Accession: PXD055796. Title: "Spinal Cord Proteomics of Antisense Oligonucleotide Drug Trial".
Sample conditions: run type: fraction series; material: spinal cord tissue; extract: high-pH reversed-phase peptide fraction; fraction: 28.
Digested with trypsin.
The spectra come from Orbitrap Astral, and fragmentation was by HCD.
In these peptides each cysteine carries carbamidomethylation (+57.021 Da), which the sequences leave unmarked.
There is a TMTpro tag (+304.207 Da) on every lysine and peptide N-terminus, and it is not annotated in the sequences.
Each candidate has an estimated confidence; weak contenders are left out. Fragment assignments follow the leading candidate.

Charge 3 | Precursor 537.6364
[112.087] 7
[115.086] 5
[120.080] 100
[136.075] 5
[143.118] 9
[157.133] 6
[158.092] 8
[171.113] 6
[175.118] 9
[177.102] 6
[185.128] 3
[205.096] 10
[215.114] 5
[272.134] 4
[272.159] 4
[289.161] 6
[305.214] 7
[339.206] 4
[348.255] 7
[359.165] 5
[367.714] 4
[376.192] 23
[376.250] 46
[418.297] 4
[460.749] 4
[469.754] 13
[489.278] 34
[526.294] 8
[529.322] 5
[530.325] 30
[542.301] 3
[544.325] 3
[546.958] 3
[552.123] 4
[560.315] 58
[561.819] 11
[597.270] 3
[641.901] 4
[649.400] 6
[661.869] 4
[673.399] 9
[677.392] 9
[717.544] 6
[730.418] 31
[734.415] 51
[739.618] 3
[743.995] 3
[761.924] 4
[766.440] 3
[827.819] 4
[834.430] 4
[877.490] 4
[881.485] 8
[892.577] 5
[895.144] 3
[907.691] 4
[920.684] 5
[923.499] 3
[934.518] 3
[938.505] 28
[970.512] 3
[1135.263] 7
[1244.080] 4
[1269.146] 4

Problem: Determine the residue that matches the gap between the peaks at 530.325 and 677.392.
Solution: The gap is 147.067, which matches phenylalanine (F), residue mass 147.068.

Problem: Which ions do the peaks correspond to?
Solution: {"immonium R-17": 112.087, "immonium F": 120.080, "int(GI-28)": 143.118, "int(IA-28)": 157.133, "y(1)-17": 158.092, "int(GI)": 171.113, "y(1)": 175.118, "int(GF-28)": 177.102, "int(IA)": 185.128, "int(GF)": 205.096, "y(2)-17": 215.114, "y(3)-17": 272.134, "int(AIS)": 272.159, "y(3)": 289.161, "tag ion": 305.214, "a(1)": 348.255, "y(4)-17": 359.165, "y(4)": 376.192, "b(1)": 376.250, "y(5)": 489.278, "b(3)": 530.325, "y(6)-18": 542.301, "y(6)": 560.315, "a(4)": 649.400, "y(7)": 673.399, "b(4)": 677.392, "y(8)": 730.418, "b(5)": 734.415, "y(9)": 877.490, "b(6)": 881.485, "y(10)": 934.518, "b(7)": 938.505}

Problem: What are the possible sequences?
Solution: APGFGFGIAISGGR
Reliability: high
Alternative assignments: none close

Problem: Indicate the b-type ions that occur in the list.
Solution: b1, b3, b4, b5, b6 and b7.

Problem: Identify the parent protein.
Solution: Tight junction protein 1 (TJP1, Q07157), residues 29 to 42.

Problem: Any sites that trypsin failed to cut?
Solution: None present.